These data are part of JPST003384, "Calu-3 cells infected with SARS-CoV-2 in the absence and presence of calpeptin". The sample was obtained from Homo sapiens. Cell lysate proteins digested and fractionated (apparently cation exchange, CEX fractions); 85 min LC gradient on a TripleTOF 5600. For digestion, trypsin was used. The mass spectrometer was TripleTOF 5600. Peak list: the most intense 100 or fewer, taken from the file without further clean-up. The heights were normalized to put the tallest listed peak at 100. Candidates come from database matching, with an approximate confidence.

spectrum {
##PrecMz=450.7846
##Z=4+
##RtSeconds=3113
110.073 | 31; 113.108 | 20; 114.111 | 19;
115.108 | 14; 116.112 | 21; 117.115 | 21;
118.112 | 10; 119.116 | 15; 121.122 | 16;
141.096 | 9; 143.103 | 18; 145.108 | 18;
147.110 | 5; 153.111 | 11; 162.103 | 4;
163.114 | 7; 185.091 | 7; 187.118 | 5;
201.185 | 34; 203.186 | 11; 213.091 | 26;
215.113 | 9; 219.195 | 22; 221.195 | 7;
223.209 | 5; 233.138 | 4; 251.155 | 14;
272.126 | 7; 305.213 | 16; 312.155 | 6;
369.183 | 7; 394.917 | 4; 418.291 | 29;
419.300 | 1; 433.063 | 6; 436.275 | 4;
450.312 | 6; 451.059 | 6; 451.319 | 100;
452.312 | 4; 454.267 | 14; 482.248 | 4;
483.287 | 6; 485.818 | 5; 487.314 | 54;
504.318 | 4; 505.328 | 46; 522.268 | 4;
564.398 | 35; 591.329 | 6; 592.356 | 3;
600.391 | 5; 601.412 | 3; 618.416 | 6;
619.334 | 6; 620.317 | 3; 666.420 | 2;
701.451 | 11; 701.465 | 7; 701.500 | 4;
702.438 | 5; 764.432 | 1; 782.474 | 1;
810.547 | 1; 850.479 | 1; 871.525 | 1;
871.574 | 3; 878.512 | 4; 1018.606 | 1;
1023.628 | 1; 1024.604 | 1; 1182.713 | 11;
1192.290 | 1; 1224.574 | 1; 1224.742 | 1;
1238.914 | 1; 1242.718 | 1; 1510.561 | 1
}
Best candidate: (itraq8)-ISIPDVGLHLK(itraq8) (99%)
Elemental formula: C69[13C]14H142N20[15N]2O21 | Precursor error: -2.1 ppm | Share of listed intensity explained: 47% | Cleavages seen: 7 of 10 | Taxon: Homo sapiens | Measured neutral mass: 1799.109 Da
Peak annotations: y(2) at 564.398, y(3) at 701.465, y(5) at 871.574, y(6)^2 at 485.818, y(8) at 1182.713, y(8)^3 at 394.917, b(1) at 418.291, b(2) at 505.328, b(3) at 618.416, b(2)-18 at 487.314, b(3)-18 at 600.391, internal PDV at 312.155, H immonium at 110.073, intact tag at 305.213, reporter at 113.108, reporter at 114.111, reporter at 115.108, reporter at 116.112, reporter at 117.115, reporter at 118.112, reporter at 119.116, reporter at 121.122